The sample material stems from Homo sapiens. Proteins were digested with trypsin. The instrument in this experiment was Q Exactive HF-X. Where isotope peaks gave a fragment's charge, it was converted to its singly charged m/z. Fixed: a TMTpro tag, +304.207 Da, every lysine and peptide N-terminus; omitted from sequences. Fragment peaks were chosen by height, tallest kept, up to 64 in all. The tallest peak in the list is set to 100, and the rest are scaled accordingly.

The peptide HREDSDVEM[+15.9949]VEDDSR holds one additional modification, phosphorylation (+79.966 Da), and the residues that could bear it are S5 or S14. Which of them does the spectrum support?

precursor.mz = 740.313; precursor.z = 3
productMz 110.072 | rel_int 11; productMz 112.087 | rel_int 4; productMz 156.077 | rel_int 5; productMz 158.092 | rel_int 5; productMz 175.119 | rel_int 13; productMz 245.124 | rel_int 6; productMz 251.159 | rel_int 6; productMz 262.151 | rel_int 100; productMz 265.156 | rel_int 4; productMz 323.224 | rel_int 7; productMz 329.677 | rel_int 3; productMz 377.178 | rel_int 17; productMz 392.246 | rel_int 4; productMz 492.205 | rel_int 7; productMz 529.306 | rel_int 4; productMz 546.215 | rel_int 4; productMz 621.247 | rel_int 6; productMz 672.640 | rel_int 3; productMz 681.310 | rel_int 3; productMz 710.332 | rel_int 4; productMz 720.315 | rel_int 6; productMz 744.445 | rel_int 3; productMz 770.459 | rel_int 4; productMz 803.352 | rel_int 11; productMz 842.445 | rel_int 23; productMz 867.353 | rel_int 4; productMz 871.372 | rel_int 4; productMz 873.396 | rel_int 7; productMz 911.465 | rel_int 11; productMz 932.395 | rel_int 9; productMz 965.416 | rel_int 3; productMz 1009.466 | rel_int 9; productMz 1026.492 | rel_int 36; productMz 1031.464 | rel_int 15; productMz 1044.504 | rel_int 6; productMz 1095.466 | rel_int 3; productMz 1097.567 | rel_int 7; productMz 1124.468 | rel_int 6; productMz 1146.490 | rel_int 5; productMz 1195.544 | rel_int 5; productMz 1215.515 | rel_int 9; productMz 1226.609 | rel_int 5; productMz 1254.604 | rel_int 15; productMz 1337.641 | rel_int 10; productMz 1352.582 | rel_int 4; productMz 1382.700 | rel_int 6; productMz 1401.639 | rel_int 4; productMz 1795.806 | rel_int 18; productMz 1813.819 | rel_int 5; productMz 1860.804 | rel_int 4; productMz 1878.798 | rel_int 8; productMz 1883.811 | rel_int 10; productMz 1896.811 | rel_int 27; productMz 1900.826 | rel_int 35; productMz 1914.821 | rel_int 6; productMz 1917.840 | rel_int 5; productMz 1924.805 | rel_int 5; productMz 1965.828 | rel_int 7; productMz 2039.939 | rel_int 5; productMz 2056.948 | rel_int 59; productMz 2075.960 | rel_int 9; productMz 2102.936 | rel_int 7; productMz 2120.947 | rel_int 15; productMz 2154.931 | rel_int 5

HREDS[+79.9663]DVEM[+15.9949]VEDDSR, with S5 as the site. Judged by y2 at 262.151, y3 at 377.178 and y4 at 492.205, the fit is to S5 and not to S14.

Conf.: high, 99%
Peak annotations:
262.151 y2
1026.492 b6-H3PO4
842.445 b4
377.178 y3
1254.604 b8-H3PO4
1031.464 y9-CH4SO
175.119 y1
110.072 immonium H
803.352 y7-CH4SO
911.465 b5-H3PO4
932.395 y8-CH4SO
492.205 y4
1124.468 b6
720.315 y6
245.124 y2-NH3
621.247 y5
1146.490 y10-CH4SO
158.092 y1-NH3
112.087 immonium R-NH3
1401.639 b9-H3PO4
867.353 y7
1352.582 b8
1095.466 y9